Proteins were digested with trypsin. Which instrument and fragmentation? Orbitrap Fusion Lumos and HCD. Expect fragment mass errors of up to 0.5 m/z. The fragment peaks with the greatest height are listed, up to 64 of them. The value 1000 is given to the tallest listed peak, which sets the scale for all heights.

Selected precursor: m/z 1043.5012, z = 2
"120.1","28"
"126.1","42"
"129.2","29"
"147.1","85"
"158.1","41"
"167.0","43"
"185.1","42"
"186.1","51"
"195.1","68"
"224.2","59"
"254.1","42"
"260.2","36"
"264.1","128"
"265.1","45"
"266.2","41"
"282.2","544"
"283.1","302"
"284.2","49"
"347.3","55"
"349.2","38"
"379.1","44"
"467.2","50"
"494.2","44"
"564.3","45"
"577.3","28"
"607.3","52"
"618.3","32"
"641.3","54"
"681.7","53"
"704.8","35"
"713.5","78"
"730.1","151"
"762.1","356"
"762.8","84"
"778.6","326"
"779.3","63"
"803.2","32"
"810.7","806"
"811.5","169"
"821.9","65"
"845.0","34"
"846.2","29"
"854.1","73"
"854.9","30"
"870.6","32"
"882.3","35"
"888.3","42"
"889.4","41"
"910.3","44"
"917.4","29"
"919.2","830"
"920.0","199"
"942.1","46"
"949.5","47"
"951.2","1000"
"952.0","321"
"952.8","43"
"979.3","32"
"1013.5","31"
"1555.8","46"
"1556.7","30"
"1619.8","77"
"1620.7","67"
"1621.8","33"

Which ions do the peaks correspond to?
147.1 is y1, 260.2 is y2, 347.3 is y3, 494.2 is y4, 641.3 is y5, 1013.5 is y9, 713.5 is y12^2+, 762.1 is y13^2+, 1619.8 is y14, 810.7 is y14^2+, 854.1 is y15^2+, 951.2 is y17^2+, 186.1 is b2, 467.2 is b5, 564.3 is b6, 129.2 is y1-18, 158.1 is a2, 120.1 is F immonium, 1620.7 is y14 13C

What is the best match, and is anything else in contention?
1) NAPPSPPPWEGSLDM(+15.99)FSIK: confident